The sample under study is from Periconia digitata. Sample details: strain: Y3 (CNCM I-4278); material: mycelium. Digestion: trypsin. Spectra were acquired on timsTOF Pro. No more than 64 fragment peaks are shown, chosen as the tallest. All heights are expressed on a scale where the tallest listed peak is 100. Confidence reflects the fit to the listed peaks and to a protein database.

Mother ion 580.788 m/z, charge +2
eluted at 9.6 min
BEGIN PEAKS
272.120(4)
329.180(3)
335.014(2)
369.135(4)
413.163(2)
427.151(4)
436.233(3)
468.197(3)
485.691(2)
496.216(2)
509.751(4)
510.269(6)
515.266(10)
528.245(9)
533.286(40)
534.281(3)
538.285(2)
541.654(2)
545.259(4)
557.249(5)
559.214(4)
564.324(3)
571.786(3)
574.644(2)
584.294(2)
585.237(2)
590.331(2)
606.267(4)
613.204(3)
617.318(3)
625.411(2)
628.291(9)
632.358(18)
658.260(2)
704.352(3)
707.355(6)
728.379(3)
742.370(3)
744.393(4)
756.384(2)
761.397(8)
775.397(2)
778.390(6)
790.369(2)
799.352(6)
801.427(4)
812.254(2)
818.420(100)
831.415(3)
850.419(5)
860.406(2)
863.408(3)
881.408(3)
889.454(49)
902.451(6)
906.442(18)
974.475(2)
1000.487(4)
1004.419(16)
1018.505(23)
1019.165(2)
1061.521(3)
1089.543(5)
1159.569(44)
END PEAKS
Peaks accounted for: b3 (272.120), y4 (436.233), y10^2 (509.751), y5 (533.286), y11^2 (545.259), p-H2O^2 (571.786), b7 (628.291), y6 (632.358), y7 (761.397), y8 (818.420), y9 (889.454), y10-H2O (1000.487), y10 (1018.505), y11 (1089.543)
Leading candidate: AAEAGEVPTTSK
Estimated confidence: 0.99
Mods: none
Elemental formula: C48H81N13O20
Calculated monoisotopic mass: 1159.5721 Da
Bond coverage: 8 of 11
Organism: Periconia digitata
Measured neutral mass: 1159.561 Da